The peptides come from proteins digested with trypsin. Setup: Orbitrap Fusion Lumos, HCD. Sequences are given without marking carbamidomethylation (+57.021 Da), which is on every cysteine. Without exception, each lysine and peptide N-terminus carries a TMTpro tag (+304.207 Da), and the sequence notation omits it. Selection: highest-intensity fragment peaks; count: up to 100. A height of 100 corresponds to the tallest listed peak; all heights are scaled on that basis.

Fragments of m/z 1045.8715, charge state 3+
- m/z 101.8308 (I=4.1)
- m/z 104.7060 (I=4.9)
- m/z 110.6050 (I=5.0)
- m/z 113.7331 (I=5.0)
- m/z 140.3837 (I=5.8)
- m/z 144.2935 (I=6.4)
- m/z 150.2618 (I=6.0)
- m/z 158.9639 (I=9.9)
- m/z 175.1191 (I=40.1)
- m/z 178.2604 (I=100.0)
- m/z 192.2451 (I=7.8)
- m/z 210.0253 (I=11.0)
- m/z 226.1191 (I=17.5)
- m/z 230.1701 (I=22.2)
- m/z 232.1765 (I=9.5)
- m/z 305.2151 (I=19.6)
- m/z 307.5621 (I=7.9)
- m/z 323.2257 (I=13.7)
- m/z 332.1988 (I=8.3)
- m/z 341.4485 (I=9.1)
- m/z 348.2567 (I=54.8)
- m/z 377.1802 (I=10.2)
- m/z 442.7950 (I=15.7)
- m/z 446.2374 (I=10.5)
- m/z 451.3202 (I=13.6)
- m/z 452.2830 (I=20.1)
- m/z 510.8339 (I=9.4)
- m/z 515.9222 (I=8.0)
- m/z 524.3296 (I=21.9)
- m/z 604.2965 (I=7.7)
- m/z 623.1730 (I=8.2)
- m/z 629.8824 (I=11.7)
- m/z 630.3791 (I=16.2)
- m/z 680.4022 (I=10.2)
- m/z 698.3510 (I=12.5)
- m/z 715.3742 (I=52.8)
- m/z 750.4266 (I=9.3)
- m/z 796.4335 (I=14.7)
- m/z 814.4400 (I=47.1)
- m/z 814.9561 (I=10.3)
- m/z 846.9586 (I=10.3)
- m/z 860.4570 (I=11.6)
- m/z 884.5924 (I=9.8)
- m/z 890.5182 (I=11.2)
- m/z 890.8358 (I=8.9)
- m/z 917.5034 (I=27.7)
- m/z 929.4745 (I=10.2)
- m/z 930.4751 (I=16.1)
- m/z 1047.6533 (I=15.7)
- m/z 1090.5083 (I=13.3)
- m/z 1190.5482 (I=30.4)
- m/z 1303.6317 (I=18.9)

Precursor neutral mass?
Subtract 1.00728 from the m/z and multiply the result by 3: 3134.593 Da.

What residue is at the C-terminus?
It is arginine (R).

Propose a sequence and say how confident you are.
{"FKYPNTACELLTCDVPQISDR": 0.99}

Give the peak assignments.
- y1, 175.1191
- PQ internal, 226.1191
- cleaved tag, 305.2151
- y3, 377.1802
- b2^2, 442.7950
- b1, 452.2830
- b3^2, 524.3296
- b5^2, 629.8824
- b5^2+i, 630.3791
- b6^2, 680.4022
- y6-NH3, 698.3510
- y6, 715.3742
- y7-H2O, 796.4335
- y7, 814.4400
- b9^2, 860.4570
- b2, 884.5924
- y8, 929.4745
- b3, 1047.6533
- y10, 1190.5482
- y11, 1303.6317

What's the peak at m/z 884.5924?
The peak at m/z 884.5924 comes from b2, that is, the first 2 residues (FK), charge 1+.